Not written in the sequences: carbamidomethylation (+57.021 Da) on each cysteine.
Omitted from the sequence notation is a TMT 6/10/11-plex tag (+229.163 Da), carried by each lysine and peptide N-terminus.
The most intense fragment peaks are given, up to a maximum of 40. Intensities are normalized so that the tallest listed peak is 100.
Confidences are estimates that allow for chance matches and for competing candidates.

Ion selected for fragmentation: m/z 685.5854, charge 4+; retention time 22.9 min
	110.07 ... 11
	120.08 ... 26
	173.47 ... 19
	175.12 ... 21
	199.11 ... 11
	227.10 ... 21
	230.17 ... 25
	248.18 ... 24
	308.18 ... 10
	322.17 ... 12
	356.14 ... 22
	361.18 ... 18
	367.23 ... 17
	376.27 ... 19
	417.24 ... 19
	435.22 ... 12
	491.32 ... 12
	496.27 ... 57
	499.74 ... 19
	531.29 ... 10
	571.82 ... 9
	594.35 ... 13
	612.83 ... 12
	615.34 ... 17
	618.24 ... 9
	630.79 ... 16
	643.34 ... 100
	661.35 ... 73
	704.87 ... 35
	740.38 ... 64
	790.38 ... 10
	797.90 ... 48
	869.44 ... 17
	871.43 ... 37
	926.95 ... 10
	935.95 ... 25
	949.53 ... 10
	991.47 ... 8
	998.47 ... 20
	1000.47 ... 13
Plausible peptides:
1. HEFPEEFDASPYLDKDADR (99%)
Modified residues: only the fixed ones | Elemental formula: C117[13C]8H181N27[15N]2O40 | Theoretical neutral mass: 2738.3230 Da | Mass error: -3.8 ppm | Share of listed intensity explained: 86% | Cleavages seen: 15 of 18 | Protein's organism: Chaetomium thermophilum | Measured neutral mass: 2738.312 Da
Peaks accounted for: 175.12 [y1]; 361.18 [y3]; 417.24 [y5²⁺]; 531.29 [y7²⁺]; 612.83 [y8²⁺]; 661.35 [y9²⁺]; 704.87 [y10²⁺]; 797.90 [y12²⁺]; 871.43 [y13²⁺]; 935.95 [y14²⁺]; 1000.47 [y15²⁺]; 367.23 [b1]; 496.27 [b2]; 643.34 [b3]; 322.17 [b3²⁺]; 740.38 [b4]; 869.44 [b5]; 435.22 [b5²⁺]; 998.47 [b6]; 499.74 [b6²⁺]; 630.79 [b8²⁺]; 926.95 [y14-H2O²⁺]; 991.47 [y15-H2O²⁺]; 615.34 [a3]; 199.11 [int(PE-CO)]; 227.10 [int(PE)]; 356.14 [int(PEE)]; 618.24 [int(PEEFD)]; 110.07 [immonium H]; 120.08 [immonium F]; 230.17 [intact tag]

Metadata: The sample analysed here came from Thermochaetoides thermophila. Conditions of this sample: strain: CGMCC 3.17990; material: mycelium; medium: CCM medium; time: 3 days growth; temperature: 30, 50 and 55 °C mixed in one TMT set; fraction: 5. Enzyme used for proteolysis: trypsin. MS/MS on Q Exactive Plus, fragmentation by HCD.